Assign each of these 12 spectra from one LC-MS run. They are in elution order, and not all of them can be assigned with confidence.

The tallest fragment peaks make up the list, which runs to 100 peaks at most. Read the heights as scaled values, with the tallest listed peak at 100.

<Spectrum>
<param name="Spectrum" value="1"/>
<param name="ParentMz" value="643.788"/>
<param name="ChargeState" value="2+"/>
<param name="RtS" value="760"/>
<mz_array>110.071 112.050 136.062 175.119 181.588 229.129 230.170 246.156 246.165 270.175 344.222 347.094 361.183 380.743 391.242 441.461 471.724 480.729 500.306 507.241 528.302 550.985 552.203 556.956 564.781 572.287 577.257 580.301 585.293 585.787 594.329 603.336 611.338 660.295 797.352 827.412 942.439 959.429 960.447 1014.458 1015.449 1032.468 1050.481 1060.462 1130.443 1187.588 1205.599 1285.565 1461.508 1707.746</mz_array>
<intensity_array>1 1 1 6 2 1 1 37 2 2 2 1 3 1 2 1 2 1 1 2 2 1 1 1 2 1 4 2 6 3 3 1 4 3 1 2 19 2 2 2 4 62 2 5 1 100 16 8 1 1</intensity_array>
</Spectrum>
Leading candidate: (+304.21)-S(+79.97)HTSEDAR, probability 60%; alternatively (+304.21)-SHT(+79.97)SEDAR, probability 35%
Too few site-determining ions to place the modification firmly.
Assigned peaks under the best match: 246.156 = y2, 175.119 = y1, 577.257 = y5, 660.295 = y6-H2O, 361.183 = y3, 797.352 = b4, 229.129 = y2-NH3, 110.071 = imm(H)

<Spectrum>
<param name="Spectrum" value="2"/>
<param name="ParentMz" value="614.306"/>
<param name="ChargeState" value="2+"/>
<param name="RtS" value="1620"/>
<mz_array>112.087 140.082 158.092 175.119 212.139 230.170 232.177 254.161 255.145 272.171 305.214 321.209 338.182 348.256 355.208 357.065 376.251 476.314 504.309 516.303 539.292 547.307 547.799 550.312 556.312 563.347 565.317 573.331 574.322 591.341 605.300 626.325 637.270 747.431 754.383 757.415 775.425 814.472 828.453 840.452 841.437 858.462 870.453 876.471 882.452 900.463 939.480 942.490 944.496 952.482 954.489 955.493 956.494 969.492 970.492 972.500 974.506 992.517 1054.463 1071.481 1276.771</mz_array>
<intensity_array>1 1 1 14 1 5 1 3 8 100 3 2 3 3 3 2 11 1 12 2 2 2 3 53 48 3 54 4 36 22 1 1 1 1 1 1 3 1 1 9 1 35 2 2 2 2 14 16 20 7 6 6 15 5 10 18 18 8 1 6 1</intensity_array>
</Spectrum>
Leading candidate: (+304.21)-AQSPST(+79.97)PR, probability 99%
Assigned peaks: 272.171 = y2, 565.317 = p-H3PO4^2, 858.462 = b6-H3PO4, 591.341 = b3, 175.119 = y1, 504.309 = b2, 376.251 = b1, 255.145 = y2-NH3, 573.331 = b3-H2O, 355.208 = y3-H3PO4, 348.256 = a1, 254.161 = y2-H2O, 775.425 = b5, 305.214 = cleaved tag, 563.347 = a3, 539.292 = y5-H3PO4, 158.092 = y1-NH3, 476.314 = a2, 757.415 = b5-H2O, 754.383 = y7-H3PO4, 637.270 = y5, 112.087 = imm(R-NH3), 605.300 = p-H2O^2, 747.431 = a5, 626.325 = y6-H3PO4

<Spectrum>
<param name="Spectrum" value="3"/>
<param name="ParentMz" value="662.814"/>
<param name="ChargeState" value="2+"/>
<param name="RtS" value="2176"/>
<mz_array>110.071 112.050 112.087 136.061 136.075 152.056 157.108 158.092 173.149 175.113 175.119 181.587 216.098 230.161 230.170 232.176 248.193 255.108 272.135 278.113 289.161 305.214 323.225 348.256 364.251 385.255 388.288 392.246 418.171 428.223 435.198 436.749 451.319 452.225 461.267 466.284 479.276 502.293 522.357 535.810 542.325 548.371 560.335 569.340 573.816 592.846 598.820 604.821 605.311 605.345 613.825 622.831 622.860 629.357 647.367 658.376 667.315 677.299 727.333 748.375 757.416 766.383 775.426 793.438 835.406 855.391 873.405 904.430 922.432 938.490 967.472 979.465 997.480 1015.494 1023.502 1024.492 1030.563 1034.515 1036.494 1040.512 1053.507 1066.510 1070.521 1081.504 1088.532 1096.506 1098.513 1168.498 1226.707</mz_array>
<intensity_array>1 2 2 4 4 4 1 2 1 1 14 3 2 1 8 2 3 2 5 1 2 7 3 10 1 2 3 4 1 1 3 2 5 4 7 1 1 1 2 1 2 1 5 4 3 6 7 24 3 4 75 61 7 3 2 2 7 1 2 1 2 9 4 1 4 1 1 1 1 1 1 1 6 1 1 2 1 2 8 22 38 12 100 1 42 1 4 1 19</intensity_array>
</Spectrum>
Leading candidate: (+304.21)-SS(+79.97)VSQYNR, probability 98%
Assigned peaks: 613.825 = p-H3PO4^2, 175.119 = y1, 766.383 = y6, 461.267 = b2-H3PO4, 305.214 = cleaved tag, 667.315 = y5, 560.335 = b3-H3PO4, 272.135 = y2-NH3, 392.246 = b1, 452.225 = y3, 775.426 = b5-H3PO4, 136.075 = imm(Y), 835.406 = y7-H3PO4, 435.198 = y3-NH3, 289.161 = y2, 158.092 = y1-NH3, 112.087 = imm(R-NH3), 647.367 = b4-H3PO4, 727.333 = b4-H2O, 938.490 = b6-H3PO4, 364.251 = a1, 855.391 = b5-H2O, 748.375 = y6-H2O, 873.405 = b5, 157.108 = y1-H2O

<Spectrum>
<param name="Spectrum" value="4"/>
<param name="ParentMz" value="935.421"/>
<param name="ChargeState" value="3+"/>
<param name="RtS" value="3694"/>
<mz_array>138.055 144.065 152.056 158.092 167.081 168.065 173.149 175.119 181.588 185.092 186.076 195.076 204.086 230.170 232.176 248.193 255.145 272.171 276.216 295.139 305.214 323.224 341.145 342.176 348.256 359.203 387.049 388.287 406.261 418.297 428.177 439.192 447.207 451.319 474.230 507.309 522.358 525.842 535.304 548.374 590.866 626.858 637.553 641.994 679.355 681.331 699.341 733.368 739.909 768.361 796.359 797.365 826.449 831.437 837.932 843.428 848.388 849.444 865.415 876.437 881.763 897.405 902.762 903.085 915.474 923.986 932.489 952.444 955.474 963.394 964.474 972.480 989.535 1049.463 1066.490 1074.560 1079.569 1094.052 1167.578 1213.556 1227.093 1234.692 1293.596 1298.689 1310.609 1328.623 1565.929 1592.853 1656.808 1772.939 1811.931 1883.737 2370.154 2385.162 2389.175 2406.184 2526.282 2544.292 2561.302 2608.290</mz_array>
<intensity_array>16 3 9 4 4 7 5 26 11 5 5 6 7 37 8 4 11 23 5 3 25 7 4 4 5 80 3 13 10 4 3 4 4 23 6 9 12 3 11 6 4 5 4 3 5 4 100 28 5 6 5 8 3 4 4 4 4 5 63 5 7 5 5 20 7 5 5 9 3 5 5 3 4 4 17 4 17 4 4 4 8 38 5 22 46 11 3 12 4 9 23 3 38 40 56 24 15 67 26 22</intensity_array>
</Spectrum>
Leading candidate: (+304.21)-TEM(+15.99)DK(+304.21)S(+79.97)PFNSPS(+79.97)PQDSPR, probability 99%
Assigned peaks: 699.341 = y6, 359.203 = y3, 865.415 = y8-H3PO4, 1310.609 = y12-H3PO4, 733.368 = b4-CH4SO, 175.119 = y1, 305.214 = cleaved tag, 272.171 = y2, 1298.689 = b6-H3PO4, 1066.490 = y10-H3PO4, 255.145 = y2-NH3, 535.304 = b2, 406.261 = b1, 952.444 = y9-H3PO4, 507.309 = a2, 797.365 = b4, 768.361 = y7-H3PO4, 474.230 = y4, 902.762 = p-H3PO4^3, 963.394 = y8, 158.092 = y1-NH3, 342.176 = y3-NH3, 1213.556 = y11-H3PO4, 341.145 = int. PQD, 681.331 = y6-H2O, 428.177 = int. PQDS

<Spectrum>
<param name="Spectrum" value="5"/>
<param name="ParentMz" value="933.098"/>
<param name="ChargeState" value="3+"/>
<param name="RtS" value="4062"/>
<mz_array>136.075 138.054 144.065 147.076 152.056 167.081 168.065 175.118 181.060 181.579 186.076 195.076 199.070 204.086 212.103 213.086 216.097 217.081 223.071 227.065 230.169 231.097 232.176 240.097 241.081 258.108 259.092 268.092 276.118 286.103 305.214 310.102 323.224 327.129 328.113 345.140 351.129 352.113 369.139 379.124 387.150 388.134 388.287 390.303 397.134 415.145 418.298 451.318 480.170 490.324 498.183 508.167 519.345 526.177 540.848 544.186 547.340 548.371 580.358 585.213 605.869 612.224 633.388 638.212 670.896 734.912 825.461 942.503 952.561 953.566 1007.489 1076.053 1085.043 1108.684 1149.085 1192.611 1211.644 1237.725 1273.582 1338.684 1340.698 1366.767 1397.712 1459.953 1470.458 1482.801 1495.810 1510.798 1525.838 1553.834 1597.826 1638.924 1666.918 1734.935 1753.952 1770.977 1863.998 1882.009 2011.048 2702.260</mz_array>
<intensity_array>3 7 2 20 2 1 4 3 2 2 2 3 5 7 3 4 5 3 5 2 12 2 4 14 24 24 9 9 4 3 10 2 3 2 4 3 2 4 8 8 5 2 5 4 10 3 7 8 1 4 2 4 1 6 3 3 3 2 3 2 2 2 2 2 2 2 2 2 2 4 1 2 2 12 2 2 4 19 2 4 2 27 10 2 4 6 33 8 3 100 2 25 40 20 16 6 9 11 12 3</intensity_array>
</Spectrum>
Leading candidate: (+304.21)-LEK(+304.21)EEEEGIS(+79.97)QESSEEEQ, probability 45%; alternatively (+304.21)-LEK(+304.21)EEEEGISQES(+79.97)SEEEQ, probability 35%; alternatively (+304.21)-LEK(+304.21)EEEEGISQESS(+79.97)EEEQ, probability 15%
Too few site-determining ions to place the modification firmly.
Assigned peaks under the best match: 1495.810 = b7, 1366.767 = b6, 258.108 = y2-H2O, 1734.935 = b10-H3PO4, 147.076 = y1, 1237.725 = b5, 1108.684 = b4, 305.214 = cleaved tag, 259.092 = y2-NH3, 418.298 = b1, 387.150 = y3-H2O, 390.303 = a1, 490.324 = b3^2, 276.118 = y2, 345.140 = int. QES, 547.340 = b2, 327.129 = int. QES-H2O, 388.134 = y3-NH3, 519.345 = a2

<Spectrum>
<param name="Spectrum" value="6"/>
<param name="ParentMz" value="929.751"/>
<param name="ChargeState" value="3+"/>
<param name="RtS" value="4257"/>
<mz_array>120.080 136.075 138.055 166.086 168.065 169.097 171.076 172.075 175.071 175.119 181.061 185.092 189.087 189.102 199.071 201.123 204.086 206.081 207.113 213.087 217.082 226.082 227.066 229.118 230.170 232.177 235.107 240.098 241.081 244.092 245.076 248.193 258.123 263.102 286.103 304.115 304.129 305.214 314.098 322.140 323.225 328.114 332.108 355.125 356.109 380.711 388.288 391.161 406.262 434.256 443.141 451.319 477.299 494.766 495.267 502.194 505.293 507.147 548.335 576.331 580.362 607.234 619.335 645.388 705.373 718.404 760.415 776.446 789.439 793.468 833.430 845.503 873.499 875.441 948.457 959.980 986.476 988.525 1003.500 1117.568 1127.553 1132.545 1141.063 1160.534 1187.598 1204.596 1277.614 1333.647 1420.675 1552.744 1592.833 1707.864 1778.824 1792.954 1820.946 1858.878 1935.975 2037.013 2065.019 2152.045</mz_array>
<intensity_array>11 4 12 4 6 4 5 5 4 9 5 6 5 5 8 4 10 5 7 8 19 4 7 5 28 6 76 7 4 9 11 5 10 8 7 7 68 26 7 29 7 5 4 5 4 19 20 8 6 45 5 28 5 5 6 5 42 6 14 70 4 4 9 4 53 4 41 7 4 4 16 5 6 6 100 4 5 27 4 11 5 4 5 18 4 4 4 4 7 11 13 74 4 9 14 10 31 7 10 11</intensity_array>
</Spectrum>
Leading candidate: (+304.21)-EAAEQDPDK(+304.21)DIDESESSS(+79.97)F, probability 90%; alternatively (+304.21)-EAAEQDPDK(+304.21)DIDESESS(+79.97)SF, probability 5%
Too few site-determining ions to place the modification firmly.
Assigned peaks under the best match: 948.457 = b6, 235.107 = y2-H3PO4, 1707.864 = b10, 576.331 = b3, 705.373 = b4, 434.256 = b1, 505.293 = b2, 760.415 = int. DPDK(+304.21), 1935.975 = b12, 322.140 = y3-H3PO4, 988.525 = int. PDK(+304.21)DID, 305.214 = cleaved tag, 217.082 = int. ES, 1160.534 = b8, 833.430 = b5, 548.335 = a3, 1820.946 = b11, 1592.833 = b9, 2152.045 = b14, 120.080 = imm(F), 245.076 = int. DE, 2065.019 = b13, 244.092 = int. QD, 1792.954 = a11, 199.071 = int. ES-H2O, 213.087 = int. DP, 2037.013 = a13, 286.103 = int. SES-H2O, 227.066 = int. DE-H2O, 304.115 = int. SES, 314.098 = int. DES-H2O, 776.446 = int. DK(+304.21)DI, 507.147 = y4, 406.262 = a1, 185.092 = int. DP-CO, 873.499 = int. PDK(+304.21)DI, 328.114 = int. DPD, 477.299 = a2, 189.087 = int. ES-CO, 229.118 = int. DI, 175.071 = int. SS, 166.086 = y1, 645.388 = int. PDK(+304.21), 332.108 = int. DES, 959.980 = b12-NH3^2, 201.123 = int. DI-CO, 1132.545 = b15-NH3^2

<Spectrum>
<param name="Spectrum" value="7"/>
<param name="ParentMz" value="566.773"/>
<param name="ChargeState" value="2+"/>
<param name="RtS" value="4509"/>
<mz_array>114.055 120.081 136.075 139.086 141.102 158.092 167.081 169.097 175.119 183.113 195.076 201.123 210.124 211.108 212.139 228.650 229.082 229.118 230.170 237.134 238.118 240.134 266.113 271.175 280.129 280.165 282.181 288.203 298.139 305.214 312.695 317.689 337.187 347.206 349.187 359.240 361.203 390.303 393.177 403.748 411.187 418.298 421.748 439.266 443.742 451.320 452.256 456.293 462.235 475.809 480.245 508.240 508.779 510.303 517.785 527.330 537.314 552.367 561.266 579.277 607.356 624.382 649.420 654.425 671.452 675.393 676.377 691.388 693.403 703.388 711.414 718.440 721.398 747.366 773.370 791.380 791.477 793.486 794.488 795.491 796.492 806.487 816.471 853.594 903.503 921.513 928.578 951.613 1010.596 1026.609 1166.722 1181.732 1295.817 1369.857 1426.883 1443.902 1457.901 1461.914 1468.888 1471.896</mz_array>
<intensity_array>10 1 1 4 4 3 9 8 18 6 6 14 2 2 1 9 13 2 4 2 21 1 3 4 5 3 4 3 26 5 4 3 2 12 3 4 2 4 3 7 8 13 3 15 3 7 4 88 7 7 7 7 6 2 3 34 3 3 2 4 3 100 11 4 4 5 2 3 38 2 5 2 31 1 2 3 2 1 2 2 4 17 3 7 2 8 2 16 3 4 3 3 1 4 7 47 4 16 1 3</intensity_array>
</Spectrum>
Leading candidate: (+42.01)-ADLS(+79.97)PAPALR, probability 99%
Assigned peaks: 624.382 = y6, 456.293 = y4, 693.403 = y7-H3PO4, 527.330 = y5, 175.119 = y1, 806.487 = y8-H3PO4, 439.266 = y4-NH3, 201.123 = int. DL-CO, 229.082 = b2, 347.206 = y7-H3PO4^2, 114.055 = b1, 411.187 = b4-H3PO4, 921.513 = y9-H3PO4, 169.097 = int. PA, 403.748 = y8-H3PO4^2, 508.240 = b5-H3PO4, 312.695 = y6^2, 271.175 = y2-NH3, 359.240 = y3, 282.181 = int. PAL, 141.102 = int. PA-CO, 579.277 = b6-H3PO4, 607.356 = y6-NH3, 517.785 = p-H3PO4^2, 288.203 = y2, 791.380 = y7, 158.092 = y1-NH3, 337.187 = int. PAPA, 773.370 = y7-H2O, 510.303 = y5-NH3, 229.118 = int. DL, 747.366 = b8-H3PO4, 240.134 = int. APA

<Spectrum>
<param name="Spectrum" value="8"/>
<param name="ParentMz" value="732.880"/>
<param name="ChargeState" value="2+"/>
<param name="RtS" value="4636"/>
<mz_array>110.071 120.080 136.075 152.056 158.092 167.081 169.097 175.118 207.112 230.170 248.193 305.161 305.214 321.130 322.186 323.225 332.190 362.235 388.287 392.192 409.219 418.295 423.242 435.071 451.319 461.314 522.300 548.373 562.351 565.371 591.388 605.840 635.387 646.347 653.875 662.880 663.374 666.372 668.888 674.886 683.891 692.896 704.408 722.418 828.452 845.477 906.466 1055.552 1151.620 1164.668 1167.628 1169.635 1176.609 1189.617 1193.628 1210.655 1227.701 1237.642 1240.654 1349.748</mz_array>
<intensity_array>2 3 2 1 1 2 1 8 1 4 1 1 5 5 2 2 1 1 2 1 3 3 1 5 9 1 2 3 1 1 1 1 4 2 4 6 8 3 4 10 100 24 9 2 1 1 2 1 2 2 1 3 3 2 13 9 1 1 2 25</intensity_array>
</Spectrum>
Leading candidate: (+304.21)-RSDS(+79.97)LLSFR, probability 99%
Assigned peaks: 683.891 = p-H3PO4^2, 704.408 = y6-H3PO4, 663.374 = b3, 175.118 = y1, 305.214 = cleaved tag, 635.387 = y5, 120.080 = imm(F), 409.219 = y3, 522.300 = y4, 322.186 = y2, 906.466 = y8-H3PO4, 646.347 = b3-NH3, 158.092 = y1-NH3, 461.314 = b1, 845.477 = b5-H3PO4, 392.192 = y3-NH3, 305.161 = y2-NH3, 423.242 = b5-H3PO4^2

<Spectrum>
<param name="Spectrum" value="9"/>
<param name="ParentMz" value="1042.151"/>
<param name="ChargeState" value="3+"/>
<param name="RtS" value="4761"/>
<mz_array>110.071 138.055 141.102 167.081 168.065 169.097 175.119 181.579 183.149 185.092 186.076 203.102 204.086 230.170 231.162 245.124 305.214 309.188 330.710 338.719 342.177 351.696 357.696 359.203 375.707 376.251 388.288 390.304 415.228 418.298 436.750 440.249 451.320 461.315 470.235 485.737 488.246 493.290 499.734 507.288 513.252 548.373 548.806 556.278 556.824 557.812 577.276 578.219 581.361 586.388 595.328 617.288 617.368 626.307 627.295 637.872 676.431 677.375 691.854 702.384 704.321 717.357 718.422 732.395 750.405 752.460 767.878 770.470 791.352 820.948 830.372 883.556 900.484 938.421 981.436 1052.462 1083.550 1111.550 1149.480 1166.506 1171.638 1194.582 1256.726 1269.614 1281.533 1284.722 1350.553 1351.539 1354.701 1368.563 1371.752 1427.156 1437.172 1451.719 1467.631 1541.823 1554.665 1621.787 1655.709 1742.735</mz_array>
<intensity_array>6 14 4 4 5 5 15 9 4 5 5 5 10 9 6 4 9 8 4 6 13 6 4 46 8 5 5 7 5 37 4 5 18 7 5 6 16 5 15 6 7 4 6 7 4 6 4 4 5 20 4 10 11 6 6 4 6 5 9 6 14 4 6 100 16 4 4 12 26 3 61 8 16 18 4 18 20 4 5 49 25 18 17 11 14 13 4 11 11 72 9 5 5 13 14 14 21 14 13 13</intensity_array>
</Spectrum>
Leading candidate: (+304.21)-RSS(+79.97)DPALTGLSTSVSDNNFSSEEPSR, probability 55%; alternatively (+304.21)-RS(+79.97)SDPALTGLSTSVSDNNFSSEEPSR, probability 45%
Too few site-determining ions to place the modification firmly.
Assigned peaks under the best match: 732.395 = b4-H3PO4, 1368.563 = y12, 830.372 = b4, 1166.506 = y10, 359.203 = y3, 791.352 = y7, 1171.638 = b9-H3PO4, 1554.665 = y14, 1083.550 = a7, 938.421 = y8, 1194.582 = b8-H2O, 1052.462 = y9, 900.484 = b6-H3PO4, 488.246 = y4, 175.119 = y1, 499.734 = b6^2, 704.321 = y6, 1467.631 = y13, 1281.533 = y11, 1284.722 = b10-H3PO4, 1742.735 = y16, 342.177 = y3-NH3, 1655.709 = y15, 1451.719 = b11-H2O, 1351.539 = y12-NH3, 617.368 = b3-H3PO4, 1269.614 = b9, 617.288 = y5, 305.214 = cleaved tag, 1371.752 = b11-H3PO4, 691.854 = b10^2, 309.188 = b3-H3PO4^2, 556.278 = b7^2, 461.315 = b1, 626.307 = b9-H2O^2, 557.812 = b8-H3PO4^2, 507.288 = b7-H3PO4^2, 231.162 = b1^2, 415.228 = b5-H3PO4^2, 169.097 = int. PA, 440.249 = int. PALTG, 470.235 = y4-H2O, 185.092 = int. PS, 1149.480 = y10-NH3, 981.436 = b6-NH3, 167.081 = int. PS-H2O, 141.102 = int. PA-CO, 245.124 = y2-NH3, 1350.553 = y12-H2O, 1111.550 = b7

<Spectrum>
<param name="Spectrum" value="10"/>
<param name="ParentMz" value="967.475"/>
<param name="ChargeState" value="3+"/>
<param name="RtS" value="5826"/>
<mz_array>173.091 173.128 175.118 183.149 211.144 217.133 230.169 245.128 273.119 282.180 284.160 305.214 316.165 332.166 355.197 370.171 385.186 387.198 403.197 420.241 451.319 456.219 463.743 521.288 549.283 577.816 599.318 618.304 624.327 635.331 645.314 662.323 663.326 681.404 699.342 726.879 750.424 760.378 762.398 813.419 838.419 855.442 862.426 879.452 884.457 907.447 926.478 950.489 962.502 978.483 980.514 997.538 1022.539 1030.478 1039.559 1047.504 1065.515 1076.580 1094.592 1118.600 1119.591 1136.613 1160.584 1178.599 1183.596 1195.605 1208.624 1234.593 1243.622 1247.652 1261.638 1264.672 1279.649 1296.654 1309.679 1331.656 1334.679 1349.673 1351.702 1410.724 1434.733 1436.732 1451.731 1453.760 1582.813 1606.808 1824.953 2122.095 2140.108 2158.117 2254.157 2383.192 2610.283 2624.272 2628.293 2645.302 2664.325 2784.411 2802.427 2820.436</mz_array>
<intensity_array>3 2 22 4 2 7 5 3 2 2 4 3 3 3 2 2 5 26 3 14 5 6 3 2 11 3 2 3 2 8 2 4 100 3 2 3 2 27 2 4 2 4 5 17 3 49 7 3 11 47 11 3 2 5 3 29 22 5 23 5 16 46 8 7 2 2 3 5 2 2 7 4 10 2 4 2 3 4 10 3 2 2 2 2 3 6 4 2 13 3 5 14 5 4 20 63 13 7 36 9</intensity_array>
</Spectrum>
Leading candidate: (+304.21)-DENPFASLTATSQPIATAARS(+79.97)PDR, probability 98%
Assigned peaks: 663.326 = b3, 907.447 = b5, 978.483 = b6, 1136.613 = y11-H3PO4, 1047.504 = b7-H2O, 760.378 = b4, 387.198 = y3, 175.118 = y1, 1065.515 = b7, 879.452 = a5, 420.241 = b1, 2383.192 = y23-H3PO4, 2140.108 = y21-H3PO4, 549.283 = b2, 1279.649 = b9, 1351.702 = y13-H3PO4, 1160.584 = b8-H2O, 635.331 = a3, 1178.599 = b8, 926.478 = y9-H3PO4, 1261.638 = b9-H2O, 217.133 = int. PF-CO, 456.219 = y4-H3PO4, 2254.157 = y22-H3PO4, 1234.593 = y11, 1264.672 = y12-H3PO4, 183.149 = int. PI-CO, 1824.953 = y18-H3PO4, 855.442 = y8-H3PO4, 305.214 = cleaved tag, 950.489 = a6, 316.165 = int. PFA, 245.128 = int. PF, 173.091 = int. TA, 1208.624 = b21-H3PO4^2, 726.879 = y14-H3PO4^2, 1039.559 = y10-H3PO4, 403.197 = int. PFAS, 463.743 = y9-H3PO4^2, 273.119 = y2-NH3, 762.398 = y15-H3PO4^2, 211.144 = int. PI, 1451.731 = b11, 645.314 = b3-H2O, 282.180 = int. PIA, 521.288 = a2, 370.171 = y3-NH3

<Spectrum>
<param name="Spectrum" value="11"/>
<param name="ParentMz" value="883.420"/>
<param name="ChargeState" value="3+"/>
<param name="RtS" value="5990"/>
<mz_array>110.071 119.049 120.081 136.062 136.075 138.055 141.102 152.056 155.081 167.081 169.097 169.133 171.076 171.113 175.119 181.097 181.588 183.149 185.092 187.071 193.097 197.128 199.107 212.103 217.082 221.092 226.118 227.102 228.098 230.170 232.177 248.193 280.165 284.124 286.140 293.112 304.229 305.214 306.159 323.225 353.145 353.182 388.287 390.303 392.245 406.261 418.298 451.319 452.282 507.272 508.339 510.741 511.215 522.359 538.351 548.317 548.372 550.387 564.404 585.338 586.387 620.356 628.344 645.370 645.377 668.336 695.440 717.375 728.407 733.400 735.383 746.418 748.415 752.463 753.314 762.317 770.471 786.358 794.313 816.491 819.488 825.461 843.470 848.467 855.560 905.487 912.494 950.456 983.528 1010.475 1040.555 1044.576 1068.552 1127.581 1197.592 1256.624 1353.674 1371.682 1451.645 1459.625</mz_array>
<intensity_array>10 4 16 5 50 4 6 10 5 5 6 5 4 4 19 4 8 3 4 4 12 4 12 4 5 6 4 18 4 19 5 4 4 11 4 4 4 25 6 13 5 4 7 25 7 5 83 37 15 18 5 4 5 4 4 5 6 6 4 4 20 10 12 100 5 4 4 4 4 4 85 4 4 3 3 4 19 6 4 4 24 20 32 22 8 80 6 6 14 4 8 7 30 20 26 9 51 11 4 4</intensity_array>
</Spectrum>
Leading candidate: (+304.21)-SDLDLGYEPEGSAS(+79.97)PTPPYLR, probability 98%
Assigned peaks: 645.370 = y5, 735.383 = b4, 905.487 = b6, 1353.674 = y13-H3PO4, 136.075 = imm(Y), 843.470 = y7, 1068.552 = b7, 1197.592 = b8, 305.214 = cleaved tag, 848.467 = b5, 1127.581 = y11-H3PO4, 825.461 = y7-H2O, 175.119 = y1, 227.102 = int. EP, 507.272 = b2, 983.528 = y9-H3PO4, 193.097 = int. GY-CO, 628.344 = y5-NH3, 199.107 = int. PT, 284.124 = int. PEG, 620.356 = b3, 1256.624 = y12-H3PO4, 1040.555 = a7, 392.245 = b1, 912.494 = y8-H3PO4, 221.092 = int. GY, 548.317 = y4, 187.071 = int. EG, 171.113 = int. LG, 1451.645 = y13, 293.112 = int. YE, 286.140 = int. DLG, 728.407 = y6-H2O, 181.097 = int. PT-H2O, 1010.475 = y8, 717.375 = b4-H2O, 746.418 = y6

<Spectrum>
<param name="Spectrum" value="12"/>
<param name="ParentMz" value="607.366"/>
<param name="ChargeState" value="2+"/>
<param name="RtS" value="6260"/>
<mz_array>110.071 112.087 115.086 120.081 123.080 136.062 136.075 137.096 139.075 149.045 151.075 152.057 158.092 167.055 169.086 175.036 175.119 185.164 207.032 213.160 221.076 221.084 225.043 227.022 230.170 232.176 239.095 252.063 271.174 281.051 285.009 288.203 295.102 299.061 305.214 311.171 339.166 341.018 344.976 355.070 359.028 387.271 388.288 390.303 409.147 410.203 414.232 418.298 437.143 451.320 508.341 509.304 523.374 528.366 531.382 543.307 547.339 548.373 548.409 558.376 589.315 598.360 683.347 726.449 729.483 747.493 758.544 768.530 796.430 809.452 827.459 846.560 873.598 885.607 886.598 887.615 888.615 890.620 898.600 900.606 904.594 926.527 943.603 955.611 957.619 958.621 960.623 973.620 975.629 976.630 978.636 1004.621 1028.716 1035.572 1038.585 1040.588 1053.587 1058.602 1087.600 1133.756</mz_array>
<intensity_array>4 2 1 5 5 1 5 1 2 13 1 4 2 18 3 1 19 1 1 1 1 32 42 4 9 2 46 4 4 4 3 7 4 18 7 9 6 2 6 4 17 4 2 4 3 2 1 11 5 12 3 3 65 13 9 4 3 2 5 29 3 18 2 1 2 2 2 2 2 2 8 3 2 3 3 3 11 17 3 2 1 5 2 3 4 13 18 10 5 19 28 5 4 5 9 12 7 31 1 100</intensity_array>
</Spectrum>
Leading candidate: (+304.21)-LIT(+79.97)TLLR, probability 60%; alternatively (+304.21)-LITT(+79.97)LLR, probability 30%
Too few site-determining ions to place the modification firmly.
Assigned peaks under the best match: 558.376 = p-H3PO4^2, 175.119 = y1, 598.360 = p-H2O^2, 418.298 = b1, 531.382 = b2, 288.203 = y2, 305.214 = cleaved tag, 926.527 = b5, 390.303 = a1, 271.174 = y2-NH3, 683.347 = y5, 796.430 = y6, 112.087 = imm(R-NH3), 158.092 = y1-NH3

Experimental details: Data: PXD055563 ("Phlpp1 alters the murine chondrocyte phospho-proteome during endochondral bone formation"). The origin of the sample is Mus musculus. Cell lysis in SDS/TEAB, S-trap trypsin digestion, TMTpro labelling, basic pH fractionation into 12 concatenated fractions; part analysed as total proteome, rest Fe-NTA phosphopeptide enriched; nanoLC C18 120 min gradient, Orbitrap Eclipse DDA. Sample conditions: material: chondrocytes; extract: phosphopeptide enriched (Fe-NTA); fraction: 11. Proteins were digested with trypsin.